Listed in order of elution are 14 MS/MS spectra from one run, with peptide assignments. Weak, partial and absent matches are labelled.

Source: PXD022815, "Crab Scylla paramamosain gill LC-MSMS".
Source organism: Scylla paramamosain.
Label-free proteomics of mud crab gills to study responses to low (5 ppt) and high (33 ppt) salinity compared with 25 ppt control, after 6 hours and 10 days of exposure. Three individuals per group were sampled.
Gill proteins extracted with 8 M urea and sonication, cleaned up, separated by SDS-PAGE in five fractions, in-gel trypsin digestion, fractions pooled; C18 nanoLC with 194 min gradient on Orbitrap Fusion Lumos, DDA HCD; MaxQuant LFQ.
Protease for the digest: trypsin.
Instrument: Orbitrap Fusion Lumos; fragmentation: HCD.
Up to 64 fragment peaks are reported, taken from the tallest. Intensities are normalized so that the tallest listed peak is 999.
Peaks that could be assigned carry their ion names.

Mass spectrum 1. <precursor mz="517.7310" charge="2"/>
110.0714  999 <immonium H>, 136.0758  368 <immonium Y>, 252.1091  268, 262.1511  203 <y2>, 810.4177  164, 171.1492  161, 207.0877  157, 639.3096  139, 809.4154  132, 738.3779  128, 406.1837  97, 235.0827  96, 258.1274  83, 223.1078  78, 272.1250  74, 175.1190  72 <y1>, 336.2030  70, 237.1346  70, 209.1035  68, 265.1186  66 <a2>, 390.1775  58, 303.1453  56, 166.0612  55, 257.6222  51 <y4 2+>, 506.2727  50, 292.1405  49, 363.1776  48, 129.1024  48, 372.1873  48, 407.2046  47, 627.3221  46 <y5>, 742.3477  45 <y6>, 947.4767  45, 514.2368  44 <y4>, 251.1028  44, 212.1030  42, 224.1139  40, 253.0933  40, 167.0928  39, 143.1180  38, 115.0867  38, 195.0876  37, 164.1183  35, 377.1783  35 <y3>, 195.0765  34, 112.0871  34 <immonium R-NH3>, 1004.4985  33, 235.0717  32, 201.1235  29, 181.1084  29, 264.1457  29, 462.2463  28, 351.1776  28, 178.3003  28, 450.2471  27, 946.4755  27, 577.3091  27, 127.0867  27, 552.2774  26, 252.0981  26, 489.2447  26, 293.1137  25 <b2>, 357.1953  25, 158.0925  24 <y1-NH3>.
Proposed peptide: YEDIHDSR (confidence 90%)
Molecular formula: C43H63N13O17
Calculated monoisotopic mass: 1033.4465 Da
Explained intensity: 39%
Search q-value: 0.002
Organism: Scylla paramamosain
Order taken from the database: Y1-E2

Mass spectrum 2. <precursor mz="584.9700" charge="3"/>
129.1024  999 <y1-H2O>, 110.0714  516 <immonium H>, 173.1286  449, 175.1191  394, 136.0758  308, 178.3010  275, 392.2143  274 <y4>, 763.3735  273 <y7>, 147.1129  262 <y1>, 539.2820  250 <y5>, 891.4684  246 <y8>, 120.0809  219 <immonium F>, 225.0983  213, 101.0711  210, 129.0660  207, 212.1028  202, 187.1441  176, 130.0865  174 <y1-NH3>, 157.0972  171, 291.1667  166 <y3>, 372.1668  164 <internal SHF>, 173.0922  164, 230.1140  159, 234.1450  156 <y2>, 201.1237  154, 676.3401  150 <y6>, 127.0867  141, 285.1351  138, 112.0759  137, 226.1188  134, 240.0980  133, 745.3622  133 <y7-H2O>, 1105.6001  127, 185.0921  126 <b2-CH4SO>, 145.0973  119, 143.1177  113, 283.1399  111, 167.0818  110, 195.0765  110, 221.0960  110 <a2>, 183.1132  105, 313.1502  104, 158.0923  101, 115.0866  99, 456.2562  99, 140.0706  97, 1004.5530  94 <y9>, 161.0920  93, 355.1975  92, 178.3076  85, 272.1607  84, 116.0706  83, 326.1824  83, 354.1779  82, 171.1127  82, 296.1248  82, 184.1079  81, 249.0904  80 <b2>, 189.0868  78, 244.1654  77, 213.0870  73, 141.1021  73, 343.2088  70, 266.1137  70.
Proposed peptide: M[Oxidation]TQ[Deamidated]TAAKIKSHFTGSK (confidence 90%)
Molecular formula: C75H125N21O25S
Calculated monoisotopic mass: 1751.8876 Da
Explained intensity: 41%
Organism: Scylla paramamosain
Order taken from the database: M1-T2, Q3-K7

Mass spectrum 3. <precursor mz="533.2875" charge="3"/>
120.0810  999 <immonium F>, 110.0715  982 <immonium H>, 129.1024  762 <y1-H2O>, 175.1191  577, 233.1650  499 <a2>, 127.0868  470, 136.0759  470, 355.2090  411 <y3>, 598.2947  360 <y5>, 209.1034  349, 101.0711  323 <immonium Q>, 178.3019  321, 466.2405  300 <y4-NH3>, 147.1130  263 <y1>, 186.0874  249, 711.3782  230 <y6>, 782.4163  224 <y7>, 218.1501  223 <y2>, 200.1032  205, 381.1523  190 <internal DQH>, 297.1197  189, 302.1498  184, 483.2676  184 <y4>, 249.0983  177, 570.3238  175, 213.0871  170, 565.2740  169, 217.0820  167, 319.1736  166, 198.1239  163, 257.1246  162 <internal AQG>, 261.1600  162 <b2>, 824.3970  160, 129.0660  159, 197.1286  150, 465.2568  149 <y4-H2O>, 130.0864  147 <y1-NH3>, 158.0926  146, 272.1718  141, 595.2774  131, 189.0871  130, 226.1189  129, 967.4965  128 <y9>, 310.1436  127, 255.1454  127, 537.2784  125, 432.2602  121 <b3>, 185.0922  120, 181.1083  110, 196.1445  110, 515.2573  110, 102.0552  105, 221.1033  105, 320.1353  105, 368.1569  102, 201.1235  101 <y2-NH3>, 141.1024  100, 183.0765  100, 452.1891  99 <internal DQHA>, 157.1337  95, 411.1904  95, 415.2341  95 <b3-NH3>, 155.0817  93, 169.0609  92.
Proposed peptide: IFK[Carbamyl]AQGQALDQHAK (confidence 90%)
Molecular formula: C70H112N22O21
Calculated monoisotopic mass: 1596.8372 Da
Explained intensity: 50%
Organism: Scylla paramamosain
Order taken from the database: I1-F2, A4-Q5, G6-Q7

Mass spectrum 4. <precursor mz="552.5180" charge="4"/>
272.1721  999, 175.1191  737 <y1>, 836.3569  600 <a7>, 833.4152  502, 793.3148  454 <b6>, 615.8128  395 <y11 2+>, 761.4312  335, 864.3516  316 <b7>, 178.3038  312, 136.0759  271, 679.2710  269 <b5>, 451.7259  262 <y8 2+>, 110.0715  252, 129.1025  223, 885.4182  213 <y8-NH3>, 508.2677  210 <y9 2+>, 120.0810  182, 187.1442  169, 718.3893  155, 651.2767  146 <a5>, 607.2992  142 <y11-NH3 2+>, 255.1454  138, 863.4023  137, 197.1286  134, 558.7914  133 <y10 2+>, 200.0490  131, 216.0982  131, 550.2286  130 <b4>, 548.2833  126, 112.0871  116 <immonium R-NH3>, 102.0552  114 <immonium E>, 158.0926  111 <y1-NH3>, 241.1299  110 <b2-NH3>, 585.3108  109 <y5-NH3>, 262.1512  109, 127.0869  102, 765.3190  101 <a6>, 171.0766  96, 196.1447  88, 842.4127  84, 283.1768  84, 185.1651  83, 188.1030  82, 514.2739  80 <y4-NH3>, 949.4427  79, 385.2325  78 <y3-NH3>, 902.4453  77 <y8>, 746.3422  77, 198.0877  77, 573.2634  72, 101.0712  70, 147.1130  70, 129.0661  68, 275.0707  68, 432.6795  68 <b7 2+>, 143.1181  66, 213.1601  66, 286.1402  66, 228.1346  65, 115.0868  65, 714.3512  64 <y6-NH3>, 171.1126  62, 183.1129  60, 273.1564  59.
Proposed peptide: TREM[Dioxidation]ENALNTLGNEAEARR (confidence 85%)
Molecular formula: C86H147N31O35S
Calculated monoisotopic mass: 2206.0397 Da
Explained intensity: 46%
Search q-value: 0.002
Organism: Scylla paramamosain
Order taken from the database: T1-M4, G12-R18

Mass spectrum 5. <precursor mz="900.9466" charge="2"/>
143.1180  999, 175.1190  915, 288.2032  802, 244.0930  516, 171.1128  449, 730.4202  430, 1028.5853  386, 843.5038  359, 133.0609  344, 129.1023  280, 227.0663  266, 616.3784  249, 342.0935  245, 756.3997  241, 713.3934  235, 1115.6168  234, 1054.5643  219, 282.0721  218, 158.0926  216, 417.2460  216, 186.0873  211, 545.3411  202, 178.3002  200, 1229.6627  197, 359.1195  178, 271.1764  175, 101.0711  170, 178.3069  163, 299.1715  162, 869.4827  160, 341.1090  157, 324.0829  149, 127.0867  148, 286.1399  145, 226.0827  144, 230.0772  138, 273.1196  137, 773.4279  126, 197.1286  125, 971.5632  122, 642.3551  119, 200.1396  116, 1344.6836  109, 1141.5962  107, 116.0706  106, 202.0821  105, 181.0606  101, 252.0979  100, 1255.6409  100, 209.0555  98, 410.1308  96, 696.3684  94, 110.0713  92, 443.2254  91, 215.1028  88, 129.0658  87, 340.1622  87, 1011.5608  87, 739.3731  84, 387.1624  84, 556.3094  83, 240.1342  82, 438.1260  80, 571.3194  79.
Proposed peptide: no confident match

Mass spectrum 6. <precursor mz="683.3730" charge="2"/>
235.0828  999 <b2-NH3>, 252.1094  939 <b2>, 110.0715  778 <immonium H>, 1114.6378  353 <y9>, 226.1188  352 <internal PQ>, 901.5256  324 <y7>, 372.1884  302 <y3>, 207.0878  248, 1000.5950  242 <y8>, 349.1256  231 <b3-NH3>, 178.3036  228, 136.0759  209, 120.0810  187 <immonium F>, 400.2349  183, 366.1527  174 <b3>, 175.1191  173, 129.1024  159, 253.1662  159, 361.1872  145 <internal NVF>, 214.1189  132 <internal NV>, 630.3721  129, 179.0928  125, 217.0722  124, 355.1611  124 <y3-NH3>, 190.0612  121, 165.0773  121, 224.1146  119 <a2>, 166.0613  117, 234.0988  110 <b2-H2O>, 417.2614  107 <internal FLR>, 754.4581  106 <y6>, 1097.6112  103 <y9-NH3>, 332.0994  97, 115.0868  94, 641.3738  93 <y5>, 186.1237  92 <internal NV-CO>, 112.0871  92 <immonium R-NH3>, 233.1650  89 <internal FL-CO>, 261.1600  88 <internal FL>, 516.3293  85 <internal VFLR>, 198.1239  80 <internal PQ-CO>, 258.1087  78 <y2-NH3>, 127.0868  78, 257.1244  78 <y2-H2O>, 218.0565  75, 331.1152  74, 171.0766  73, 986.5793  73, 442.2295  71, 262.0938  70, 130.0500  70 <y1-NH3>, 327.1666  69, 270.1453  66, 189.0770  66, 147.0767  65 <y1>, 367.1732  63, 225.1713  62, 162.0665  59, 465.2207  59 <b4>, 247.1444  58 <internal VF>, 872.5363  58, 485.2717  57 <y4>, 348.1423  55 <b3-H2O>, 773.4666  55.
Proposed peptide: NHNVFLRLPQQ (confidence 99%)
Molecular formula: C61H96N20O16
Calculated monoisotopic mass: 1364.7313 Da
Explained intensity: 68%
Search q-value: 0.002
Organism: Scylla paramamosain
Order taken from the database: N1-H2, P9-Q10

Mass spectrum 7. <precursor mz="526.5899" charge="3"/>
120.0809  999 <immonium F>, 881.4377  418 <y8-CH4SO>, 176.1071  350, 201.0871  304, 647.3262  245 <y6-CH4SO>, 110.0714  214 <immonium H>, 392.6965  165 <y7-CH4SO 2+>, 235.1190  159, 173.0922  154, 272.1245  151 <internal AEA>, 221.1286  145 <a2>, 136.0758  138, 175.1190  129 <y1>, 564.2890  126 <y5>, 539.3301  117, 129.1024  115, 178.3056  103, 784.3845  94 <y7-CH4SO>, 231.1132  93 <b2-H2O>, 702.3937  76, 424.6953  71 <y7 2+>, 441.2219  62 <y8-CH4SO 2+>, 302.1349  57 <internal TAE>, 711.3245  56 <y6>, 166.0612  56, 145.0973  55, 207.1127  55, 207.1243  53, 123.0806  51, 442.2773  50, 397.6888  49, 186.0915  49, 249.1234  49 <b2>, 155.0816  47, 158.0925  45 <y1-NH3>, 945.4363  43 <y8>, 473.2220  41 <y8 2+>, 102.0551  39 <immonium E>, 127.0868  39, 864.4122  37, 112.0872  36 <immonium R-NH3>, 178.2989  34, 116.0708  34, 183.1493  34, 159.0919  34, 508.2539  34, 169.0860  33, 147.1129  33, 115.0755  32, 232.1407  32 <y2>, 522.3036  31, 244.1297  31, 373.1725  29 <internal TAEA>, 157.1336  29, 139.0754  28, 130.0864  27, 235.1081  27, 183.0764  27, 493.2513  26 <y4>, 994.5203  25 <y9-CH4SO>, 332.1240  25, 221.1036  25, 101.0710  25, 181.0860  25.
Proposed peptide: FTAEALPHM[Oxidation]ANFGR (confidence 75%)

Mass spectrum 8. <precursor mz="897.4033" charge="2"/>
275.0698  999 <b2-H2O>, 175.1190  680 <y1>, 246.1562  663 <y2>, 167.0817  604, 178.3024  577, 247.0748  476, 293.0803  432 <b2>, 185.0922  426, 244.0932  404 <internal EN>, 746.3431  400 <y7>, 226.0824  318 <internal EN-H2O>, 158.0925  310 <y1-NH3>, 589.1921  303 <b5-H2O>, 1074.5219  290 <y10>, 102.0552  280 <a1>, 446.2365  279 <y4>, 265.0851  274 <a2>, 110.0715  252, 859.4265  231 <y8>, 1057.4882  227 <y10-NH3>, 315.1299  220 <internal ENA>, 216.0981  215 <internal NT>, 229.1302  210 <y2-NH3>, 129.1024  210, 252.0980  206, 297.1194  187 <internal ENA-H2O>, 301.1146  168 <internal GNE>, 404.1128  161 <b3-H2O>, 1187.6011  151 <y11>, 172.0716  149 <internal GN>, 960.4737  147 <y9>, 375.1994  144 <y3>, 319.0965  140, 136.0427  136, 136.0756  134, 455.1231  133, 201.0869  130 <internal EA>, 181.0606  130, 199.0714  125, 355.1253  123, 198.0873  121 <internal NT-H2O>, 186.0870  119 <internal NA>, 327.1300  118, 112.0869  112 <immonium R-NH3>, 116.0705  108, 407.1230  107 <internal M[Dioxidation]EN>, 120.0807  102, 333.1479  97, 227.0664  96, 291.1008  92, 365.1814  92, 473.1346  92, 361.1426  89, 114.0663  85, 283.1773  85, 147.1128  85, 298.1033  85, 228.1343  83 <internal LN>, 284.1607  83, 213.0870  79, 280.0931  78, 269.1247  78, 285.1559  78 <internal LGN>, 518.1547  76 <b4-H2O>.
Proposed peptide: EM[Dioxidation]ENALNTLGNEAEAR (confidence 90%)
Molecular formula: C70H116N22O31S
Calculated monoisotopic mass: 1792.7898 Da
Explained intensity: 62%
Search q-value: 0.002
Organism: Scylla paramamosain
Order taken from the database: E1-M2, E3-A5, G10-E12

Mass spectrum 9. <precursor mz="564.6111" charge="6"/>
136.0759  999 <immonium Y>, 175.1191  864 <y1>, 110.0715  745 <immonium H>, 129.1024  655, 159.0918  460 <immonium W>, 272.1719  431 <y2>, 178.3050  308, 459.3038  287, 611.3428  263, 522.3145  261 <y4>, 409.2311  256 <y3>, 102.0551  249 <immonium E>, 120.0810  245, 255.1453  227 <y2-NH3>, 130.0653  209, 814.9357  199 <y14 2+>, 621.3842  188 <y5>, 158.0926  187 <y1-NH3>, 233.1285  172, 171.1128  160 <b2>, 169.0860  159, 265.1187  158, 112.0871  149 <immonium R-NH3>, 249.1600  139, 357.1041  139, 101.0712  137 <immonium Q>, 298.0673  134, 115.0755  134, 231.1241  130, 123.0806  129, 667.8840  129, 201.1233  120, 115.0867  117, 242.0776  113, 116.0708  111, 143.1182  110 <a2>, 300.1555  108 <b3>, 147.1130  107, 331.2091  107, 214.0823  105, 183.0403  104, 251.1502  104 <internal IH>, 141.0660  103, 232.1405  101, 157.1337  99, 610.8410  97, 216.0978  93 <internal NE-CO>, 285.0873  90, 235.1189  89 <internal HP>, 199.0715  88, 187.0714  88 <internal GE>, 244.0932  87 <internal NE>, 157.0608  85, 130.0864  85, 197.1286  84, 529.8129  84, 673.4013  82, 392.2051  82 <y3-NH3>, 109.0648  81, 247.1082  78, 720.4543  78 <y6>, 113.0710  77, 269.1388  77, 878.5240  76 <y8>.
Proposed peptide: LGEWDTQNEYEPYKHQDRDVSAVVIHPR with an M+1 precursor (confidence 90%)
Molecular formula: C149H221N43O48
Calculated monoisotopic mass: 3380.6174 Da
Explained intensity: 54%
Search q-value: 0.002
Order taken from the database: L1-G2, W4-K14, H15-V20, S21-A22

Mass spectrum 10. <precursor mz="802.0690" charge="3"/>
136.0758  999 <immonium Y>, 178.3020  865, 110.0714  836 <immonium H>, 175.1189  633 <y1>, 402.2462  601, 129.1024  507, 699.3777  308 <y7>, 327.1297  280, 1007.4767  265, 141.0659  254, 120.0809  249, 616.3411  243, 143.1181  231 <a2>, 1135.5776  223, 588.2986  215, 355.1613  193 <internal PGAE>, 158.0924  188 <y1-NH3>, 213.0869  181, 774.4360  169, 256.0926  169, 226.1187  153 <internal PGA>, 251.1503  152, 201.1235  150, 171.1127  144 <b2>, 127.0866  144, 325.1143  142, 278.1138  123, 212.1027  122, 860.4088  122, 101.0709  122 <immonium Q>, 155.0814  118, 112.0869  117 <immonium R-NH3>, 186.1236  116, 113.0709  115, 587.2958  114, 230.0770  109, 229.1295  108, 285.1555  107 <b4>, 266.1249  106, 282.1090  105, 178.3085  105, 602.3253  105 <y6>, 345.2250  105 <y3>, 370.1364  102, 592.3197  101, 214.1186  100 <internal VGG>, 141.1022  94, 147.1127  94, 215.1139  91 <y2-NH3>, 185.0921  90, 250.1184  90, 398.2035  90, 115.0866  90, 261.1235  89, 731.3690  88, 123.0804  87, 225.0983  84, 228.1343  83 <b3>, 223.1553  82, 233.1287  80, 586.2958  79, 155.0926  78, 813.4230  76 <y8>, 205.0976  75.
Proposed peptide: AVGGVIHQPYYNYQNPGAELGR with an M+1 precursor (confidence 85%)
Molecular formula: C108H159N31O32
Calculated monoisotopic mass: 2402.1767 Da
Explained intensity: 37%
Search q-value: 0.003
Organism: Scylla paramamosain
Order taken from the database: A1-V2, V5-Q14, G17-E19, L20-G21

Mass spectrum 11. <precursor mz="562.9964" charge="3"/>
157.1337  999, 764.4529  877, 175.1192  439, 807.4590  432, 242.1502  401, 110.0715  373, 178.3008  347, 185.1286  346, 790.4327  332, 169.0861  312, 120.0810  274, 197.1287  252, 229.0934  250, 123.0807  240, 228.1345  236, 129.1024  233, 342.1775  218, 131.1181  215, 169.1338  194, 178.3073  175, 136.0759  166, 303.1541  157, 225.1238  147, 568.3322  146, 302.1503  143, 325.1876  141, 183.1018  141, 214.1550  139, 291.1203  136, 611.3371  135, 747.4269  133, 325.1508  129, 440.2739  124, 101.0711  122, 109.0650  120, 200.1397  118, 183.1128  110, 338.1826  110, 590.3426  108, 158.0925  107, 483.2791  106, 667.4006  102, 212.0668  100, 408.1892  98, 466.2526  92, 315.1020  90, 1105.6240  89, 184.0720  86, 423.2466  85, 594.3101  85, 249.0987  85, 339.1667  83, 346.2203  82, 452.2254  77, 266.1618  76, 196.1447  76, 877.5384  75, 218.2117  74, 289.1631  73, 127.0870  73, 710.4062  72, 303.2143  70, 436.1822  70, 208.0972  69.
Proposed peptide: unknown

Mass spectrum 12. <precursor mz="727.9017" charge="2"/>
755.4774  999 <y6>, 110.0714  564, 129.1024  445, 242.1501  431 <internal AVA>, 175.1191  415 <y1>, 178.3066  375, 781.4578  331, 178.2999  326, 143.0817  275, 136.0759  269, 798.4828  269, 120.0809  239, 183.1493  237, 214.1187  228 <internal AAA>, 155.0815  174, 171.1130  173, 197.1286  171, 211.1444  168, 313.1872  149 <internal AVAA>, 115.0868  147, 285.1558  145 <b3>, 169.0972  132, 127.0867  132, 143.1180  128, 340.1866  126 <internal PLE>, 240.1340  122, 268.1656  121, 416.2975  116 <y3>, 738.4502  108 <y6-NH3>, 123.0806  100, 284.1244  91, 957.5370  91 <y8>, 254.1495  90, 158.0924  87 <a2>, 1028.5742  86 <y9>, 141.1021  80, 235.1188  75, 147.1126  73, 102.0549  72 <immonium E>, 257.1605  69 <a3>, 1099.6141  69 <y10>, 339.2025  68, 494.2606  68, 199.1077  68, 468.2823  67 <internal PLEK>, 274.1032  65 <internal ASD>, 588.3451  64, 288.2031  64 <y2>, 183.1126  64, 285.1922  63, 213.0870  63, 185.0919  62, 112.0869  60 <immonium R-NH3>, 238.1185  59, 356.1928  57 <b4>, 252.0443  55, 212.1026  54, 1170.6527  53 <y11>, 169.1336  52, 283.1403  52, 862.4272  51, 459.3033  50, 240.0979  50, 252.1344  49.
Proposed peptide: [Carbamyl]-AAVAAASDPLEKLR (confidence 40%)

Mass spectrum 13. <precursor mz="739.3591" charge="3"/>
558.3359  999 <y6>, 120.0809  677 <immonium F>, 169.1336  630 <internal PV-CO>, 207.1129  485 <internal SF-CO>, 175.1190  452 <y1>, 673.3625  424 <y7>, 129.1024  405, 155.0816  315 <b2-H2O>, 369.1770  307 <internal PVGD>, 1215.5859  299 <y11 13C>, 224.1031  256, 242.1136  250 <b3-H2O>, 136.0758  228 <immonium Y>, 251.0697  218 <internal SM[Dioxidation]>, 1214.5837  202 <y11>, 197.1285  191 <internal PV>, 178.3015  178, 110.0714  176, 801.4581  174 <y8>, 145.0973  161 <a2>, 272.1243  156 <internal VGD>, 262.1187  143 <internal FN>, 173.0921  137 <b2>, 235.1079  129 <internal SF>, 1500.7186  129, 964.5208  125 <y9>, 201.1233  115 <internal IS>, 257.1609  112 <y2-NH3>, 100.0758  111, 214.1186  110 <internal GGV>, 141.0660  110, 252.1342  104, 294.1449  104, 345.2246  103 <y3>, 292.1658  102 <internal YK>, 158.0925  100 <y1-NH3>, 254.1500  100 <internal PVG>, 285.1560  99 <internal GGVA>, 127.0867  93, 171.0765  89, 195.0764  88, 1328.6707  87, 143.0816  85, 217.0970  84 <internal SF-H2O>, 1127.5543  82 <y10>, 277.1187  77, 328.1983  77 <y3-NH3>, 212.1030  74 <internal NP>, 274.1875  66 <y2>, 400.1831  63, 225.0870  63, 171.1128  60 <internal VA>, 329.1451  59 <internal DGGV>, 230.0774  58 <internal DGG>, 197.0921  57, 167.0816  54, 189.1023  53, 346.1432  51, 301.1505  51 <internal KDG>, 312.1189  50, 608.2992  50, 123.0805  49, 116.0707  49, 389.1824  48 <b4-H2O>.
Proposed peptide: ATSFNPVGDISM[Dioxidation]YKDGGVAVR (confidence 90%)
Molecular formula: C95H150N26O33S
Calculated monoisotopic mass: 2215.0579 Da
Explained intensity: 76%
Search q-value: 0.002
Order taken from the database: A1-T2, S3-I10, G16-V18

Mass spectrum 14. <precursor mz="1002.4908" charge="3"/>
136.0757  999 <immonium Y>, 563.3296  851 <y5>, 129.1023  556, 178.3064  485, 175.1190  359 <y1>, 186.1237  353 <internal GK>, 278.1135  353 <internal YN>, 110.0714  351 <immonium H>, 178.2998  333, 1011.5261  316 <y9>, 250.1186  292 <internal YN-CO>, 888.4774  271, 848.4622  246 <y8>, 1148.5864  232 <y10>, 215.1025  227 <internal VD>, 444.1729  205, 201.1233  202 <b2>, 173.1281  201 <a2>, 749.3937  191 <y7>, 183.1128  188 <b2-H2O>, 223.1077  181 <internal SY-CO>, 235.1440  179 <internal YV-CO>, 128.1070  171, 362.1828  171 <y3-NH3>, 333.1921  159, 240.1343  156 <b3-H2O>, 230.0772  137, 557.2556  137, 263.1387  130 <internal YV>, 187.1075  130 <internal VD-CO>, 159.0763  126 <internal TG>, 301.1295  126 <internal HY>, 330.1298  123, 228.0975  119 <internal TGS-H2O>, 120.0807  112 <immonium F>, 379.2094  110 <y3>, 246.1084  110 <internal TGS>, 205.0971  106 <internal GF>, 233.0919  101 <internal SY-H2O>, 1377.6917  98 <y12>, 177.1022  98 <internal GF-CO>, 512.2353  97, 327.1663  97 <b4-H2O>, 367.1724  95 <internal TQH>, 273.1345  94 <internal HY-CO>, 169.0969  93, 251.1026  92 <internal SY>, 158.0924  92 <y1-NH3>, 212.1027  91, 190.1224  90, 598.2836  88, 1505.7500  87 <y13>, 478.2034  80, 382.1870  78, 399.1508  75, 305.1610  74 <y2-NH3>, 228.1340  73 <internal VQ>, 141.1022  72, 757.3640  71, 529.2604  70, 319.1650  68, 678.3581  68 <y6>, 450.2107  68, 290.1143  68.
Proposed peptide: VTGSYNYVDSEGKVQTQHYVADALGFR with an M+1 precursor (confidence 90%)
Molecular formula: C133H198N36O44
Calculated monoisotopic mass: 3003.4363 Da
Explained intensity: 69%
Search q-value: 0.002
Order taken from the database: V1-T2, G3-V14, T16-Q17, A23-L24, G25-F26